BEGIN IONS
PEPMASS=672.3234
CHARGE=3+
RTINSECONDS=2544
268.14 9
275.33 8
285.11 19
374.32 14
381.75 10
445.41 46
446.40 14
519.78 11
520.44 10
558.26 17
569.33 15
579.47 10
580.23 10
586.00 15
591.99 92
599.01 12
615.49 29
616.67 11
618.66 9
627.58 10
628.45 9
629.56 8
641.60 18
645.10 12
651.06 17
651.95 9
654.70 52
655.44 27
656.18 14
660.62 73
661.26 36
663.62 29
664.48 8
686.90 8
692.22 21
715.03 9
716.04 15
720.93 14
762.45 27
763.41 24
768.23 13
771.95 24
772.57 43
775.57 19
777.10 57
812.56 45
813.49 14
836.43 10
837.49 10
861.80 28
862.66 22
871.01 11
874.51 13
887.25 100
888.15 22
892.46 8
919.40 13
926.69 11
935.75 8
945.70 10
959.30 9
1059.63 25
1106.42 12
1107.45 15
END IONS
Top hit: EITENM[+15.9949]DKFEM[+15.9949]GIAVQK
Confidence: 99%
Mods: oxidation on M6 and oxidation on M11 | Molecular formula: C85H139N21O31S2 | Calculated mass: 2013.9387 Da | Precursor error: +4.8 ppm | Matched intensity: 41% | Backbone bonds with an ion: 11 of 16 | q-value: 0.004 | Neutral mass: 2013.948 Da | Order not shown by the fragments: E1-I2, D7-K8, F9-E10, G12-I13, Q16-K17
Ions assigned: 275.33 y2; 374.32 y3; 445.41 y4; 615.49 y6; 762.45 y7; 519.78 y9(2+); 641.60 y11(2+); 715.03 y12(2+); 771.95 y13(2+); 836.43 y14(2+); 887.25 y15(2+); 591.99 y15(3+); 627.58 b10(2+); 871.01 b15(2+); 569.33 b5-H2O; 777.10 b13-H2O(2+); 812.56 b14-H2O(2+); 558.26 y5 or y14(3+); 616.67 y6 13C

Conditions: The enzyme used for digestion was trypsin. The experiment used CID for fragmentation. Expect fragment mass errors of up to 0.5 m/z.